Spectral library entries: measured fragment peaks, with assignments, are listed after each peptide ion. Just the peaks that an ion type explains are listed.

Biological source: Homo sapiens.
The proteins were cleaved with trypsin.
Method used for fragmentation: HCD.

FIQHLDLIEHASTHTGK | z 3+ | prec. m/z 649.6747
147.113:14% (y1)
233.165:66% (a2)
261.160:20% (b2)
305.182:16% (y3)
419.713:21% (y8(2+))
531.767:100% (y10-H2O(2+))
630.321:17% (y6)
643.669:25% (p-H2O(3+))
701.357:27% (y7)
711.376:24% (y13(2+))
770.892:17% (y14-H2O(2+))
779.903:31% (y14(2+))
780.400:39% (y14(2+) 13C)
834.929:15% (y15-H2O(2+))
835.420:30% (y15-NH3(2+))
843.926:18% (y15(2+))
867.471:17% (b7)
1062.528:22% (y10-H2O)
1109.596:14% (b9)
How sure: near certain

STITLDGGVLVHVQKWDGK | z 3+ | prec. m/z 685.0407
110.072:52% (immonium H)
129.102:71% (y1-H2O)
147.113:16% (y1)
161.092:38% (a2)
171.076:32% (b2-H2O)
186.124:15% (y2-H2O)
187.144:100% (internal TI-CO)
189.087:63% (b2)
197.129:27% (internal TI-H2O)
204.134:77% (y2)
214.119:20% (internal GGV)
215.139:55% (internal TI)
230.077:24% (internal DGG)
284.160:59% (b3-H2O)
301.151:19% (y3-H2O)
319.161:44% (y3)
327.203:15% (internal GGVL)
329.145:34% (internal DGGV)
385.208:31% (b4-H2O)
403.219:22% (b4)
499.263:15% (y8(2+))
505.241:33% (y4)
633.337:20% (y5)
711.897:24% (y13(2+))
744.369:14% (y6-NH3)
761.398:21% (y6)
769.410:25% (y14(2+))
860.462:25% (y7)
876.473:18% (y16(2+))
997.521:50% (y8)
1096.589:18% (y9)
How sure: near certain

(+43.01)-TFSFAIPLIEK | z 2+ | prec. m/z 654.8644
120.081:57% (immonium F)
129.102:5% (y1-H2O)
145.061:10% (b1)
147.113:5% (y1)
183.149:5% (internal IP-CO)
207.112:10% (internal FS-CO)
211.144:16% (internal IP)
235.108:7% (internal FS)
258.144:7% (y2-H2O)
274.118:29% (b2-H2O)
276.155:10% (y2)
292.128:7% (b2)
306.144:9% (internal SFA)
324.227:12% (internal IPL)
351.165:4% (a3)
361.150:47% (b3-H2O)
379.161:10% (b3)
389.239:12% (y3)
395.264:5% (internal AIPL)
453.269:14% (internal PLIE)
508.219:18% (b4-H2O)
526.228:6% (b4)
581.368:3% (y5-H2O)
597.262:6% (b5)
599.375:100% (y5)
712.460:25% (y6)
783.496:39% (y7)
930.565:20% (y8)
1017.598:21% (y9)
How sure: near certain

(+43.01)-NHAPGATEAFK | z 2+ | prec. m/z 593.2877
110.072:18% (immonium H)
120.081:10% (immonium F)
129.102:12% (y1-H2O)
130.087:6% (y1-NH3)
147.113:16% (y1)
209.103:13% (internal HA)
219.113:6% (internal AF)
267.117:9% (a2)
278.088:15% (b2-NH3)
294.181:6% (y2)
295.115:65% (b2)
338.157:8% (a3)
349.125:21% (b3-NH3)
365.217:5% (y3)
366.152:44% (b3)
514.762:12% (y10(2+))
527.247:7% (internal PGATEA)
584.771:21% (p-NH3(2+))
820.420:100% (y8)
891.457:22% (y9)
How sure: near certain

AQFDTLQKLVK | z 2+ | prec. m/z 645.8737
120.081:8% (immonium F)
129.102:23% (y1-H2O)
130.087:13% (y1-NH3)
147.113:31% (y1)
183.077:44% (b2-NH3)
200.103:100% (b2)
246.181:16% (y2)
347.170:9% (b3)
359.266:9% (y3)
487.359:11% (y4)
546.326:41% (y9(2+))
601.351:10% (y10-H2O(2+))
601.845:21% (y10-NH3(2+))
610.358:12% (y10(2+))
615.420:11% (y5)
636.872:6% (p-H2O(2+))
728.504:12% (y6)
804.388:6% (b7)
829.555:20% (y7)
944.578:38% (y8)
1045.568:14% (b9)
1091.647:94% (y9)
1144.629:10% (b10)
How sure: near certain

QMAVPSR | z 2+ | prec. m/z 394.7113
158.094:3% (y1-NH3)
175.120:23% (y1)
232.113:3% (a2)
242.097:15% (b2-H2O)
243.080:3% (b2-NH3)
262.151:3% (y2)
313.134:7% (b3-H2O)
314.117:11% (b3-NH3)
342.179:14% (y3-NH3)
359.205:100% (y3)
385.705:54% (p-H2O(2+))
412.202:4% (b4-H2O)
458.273:13% (y4)
529.311:62% (y5)
660.351:6% (y6)
How sure: near certain